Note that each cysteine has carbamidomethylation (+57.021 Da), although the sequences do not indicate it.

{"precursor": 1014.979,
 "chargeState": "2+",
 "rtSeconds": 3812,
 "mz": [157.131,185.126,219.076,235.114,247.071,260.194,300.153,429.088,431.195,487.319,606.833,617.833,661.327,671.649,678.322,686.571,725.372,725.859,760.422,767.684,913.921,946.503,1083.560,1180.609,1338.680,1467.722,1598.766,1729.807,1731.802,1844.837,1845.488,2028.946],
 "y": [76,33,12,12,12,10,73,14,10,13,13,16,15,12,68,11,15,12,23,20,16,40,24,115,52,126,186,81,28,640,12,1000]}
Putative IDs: {"ALDMMEGTPHWGTDLNIK": 0.99}
Intensity explained: 92%; Backbone bonds with an ion: 11 of 17; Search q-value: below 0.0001; Observed mass: 2027.943 Da; Order not fixed by the main ion series: A1-L2, G7-T8, G12-D14, L15-N16, I17-K18
Fragment annotation: [(157.131, "a2"), (185.126, "b2"), (260.194, "y2"), (300.153, "b3"), (431.195, "b4"), (487.319, "y4"), (661.327, "y12-NH3 2+"), (725.372, "y13-H2O 2+"), (725.859, "y13-NH3 2+"), (760.422, "y7"), (913.921, "y16-H2O 2+"), (946.503, "y8"), (1083.560, "y9"), (1180.609, "y10"), (1338.680, "y12"), (1467.722, "y13"), (1598.766, "y14"), (1729.807, "y15"), (1844.837, "y16"), (2028.946, "prec")]

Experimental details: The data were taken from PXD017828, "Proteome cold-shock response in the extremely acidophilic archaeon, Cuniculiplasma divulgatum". Sample: Cuniculiplasma divulgatum. Sample conditions: strain: S5 (JCM 30642T); material: cells; medium: modified DSMZ medium 88. Peptides were generated by digestion with trypsin.